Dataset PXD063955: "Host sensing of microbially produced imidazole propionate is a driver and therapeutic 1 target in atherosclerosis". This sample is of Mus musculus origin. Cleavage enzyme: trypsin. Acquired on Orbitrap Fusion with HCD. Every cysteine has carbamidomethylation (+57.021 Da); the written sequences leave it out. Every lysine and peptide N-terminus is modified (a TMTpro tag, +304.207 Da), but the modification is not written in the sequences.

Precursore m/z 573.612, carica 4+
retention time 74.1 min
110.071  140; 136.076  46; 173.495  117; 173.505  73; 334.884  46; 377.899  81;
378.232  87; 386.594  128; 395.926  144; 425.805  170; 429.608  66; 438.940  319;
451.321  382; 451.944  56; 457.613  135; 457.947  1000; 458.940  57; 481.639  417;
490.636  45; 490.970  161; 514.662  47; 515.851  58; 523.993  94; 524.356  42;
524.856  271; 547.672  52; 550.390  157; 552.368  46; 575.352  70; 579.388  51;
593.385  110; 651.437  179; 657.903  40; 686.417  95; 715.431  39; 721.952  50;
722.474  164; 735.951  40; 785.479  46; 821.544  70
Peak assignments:
451.321  y1 +K
550.390  y2 +V
651.437  y3 +T
722.474  y4 +A
821.544  y5 +V
425.805  b2^2 +LK
524.856  b4^2 +PT
593.385  b5^2 +H
395.926  b5^3
657.903  b6^2 +E
438.940  b6^3
686.417  b7^2 +G
457.947  b7^3
735.951  b8^2 +V
490.970  b8^3
785.479  b9^2 +V
523.993  b9^3
547.672  b10^3 +A
515.851  b4-H2O^2
110.071  imm H
Proposed peptide: LKPTHEGVVATVK
Chance of being right: 0.99
Other contenders: none found
Modified residues: only the fixed ones
Molecular formula: C86[13C]21H182N20[15N]6O27
Intensity explained: 68%
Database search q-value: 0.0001
Protein match: Nuclear receptor corepressor 2 (Ncor2, Q9WU42)
Protein positions: 1377-1389
Species: Mus musculus
Observed mass: 2290.419 Da
Residues the ladder does not order: L1-K2, P3-T4